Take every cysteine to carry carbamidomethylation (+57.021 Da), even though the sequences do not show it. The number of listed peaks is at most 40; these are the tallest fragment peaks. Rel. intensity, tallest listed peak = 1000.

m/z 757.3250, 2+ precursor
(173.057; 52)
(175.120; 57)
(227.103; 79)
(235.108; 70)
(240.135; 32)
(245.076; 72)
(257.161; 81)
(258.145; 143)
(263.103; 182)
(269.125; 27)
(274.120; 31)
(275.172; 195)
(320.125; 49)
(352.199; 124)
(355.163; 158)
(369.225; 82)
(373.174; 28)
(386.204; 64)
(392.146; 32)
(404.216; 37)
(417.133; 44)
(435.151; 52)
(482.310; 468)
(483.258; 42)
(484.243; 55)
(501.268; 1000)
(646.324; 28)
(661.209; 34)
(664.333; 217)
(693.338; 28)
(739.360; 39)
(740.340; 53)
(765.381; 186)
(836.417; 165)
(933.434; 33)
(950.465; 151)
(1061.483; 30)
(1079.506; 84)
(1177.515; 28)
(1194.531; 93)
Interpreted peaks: 275.17: y2 +QK | 404.22: y3 +E | 501.27: y4 +P | 664.33: y5 +Y | 765.38: y6 +T | 836.42: y7 +A | 950.47: y8 +N | 1079.51: y9 +E | 1194.53: y10 +D | 173.06: b2 +GD | 320.13: b3 +F | 435.15: b4 +D | 257.16: y2-H2O | 258.15: y2-NH3 | 386.20: y3-H2O | 483.26: y4-H2O | 484.24: y4-NH3 | 646.32: y5-H2O | 933.43: y8-NH3 | 1177.52: y10-NH3 | 661.21: b6-NH3 | 227.10: int PE | 235.11: int DF-CO | 245.08: int DE | 263.10: int DF | 355.16: int PEQ | 392.15: int FDE
Putative peptide: GDFDENATYPEQK - 0.99
Formula: C65H92N16O26; Bond coverage: 10 of 12; Neutral mass: 1512.635 Da; Stretches of unproven order: G1-D2, Q12-K13

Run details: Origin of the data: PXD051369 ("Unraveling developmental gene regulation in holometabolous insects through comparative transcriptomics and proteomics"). Sample source (organism): Bombyx mori. Sample details: material: whole animal; time: pupa, day 3 post-pupation; stage: pupa. Digestion was done with trypsin. Mass spectrometer: Orbitrap Exploris 480. Fragmentation method: HCD.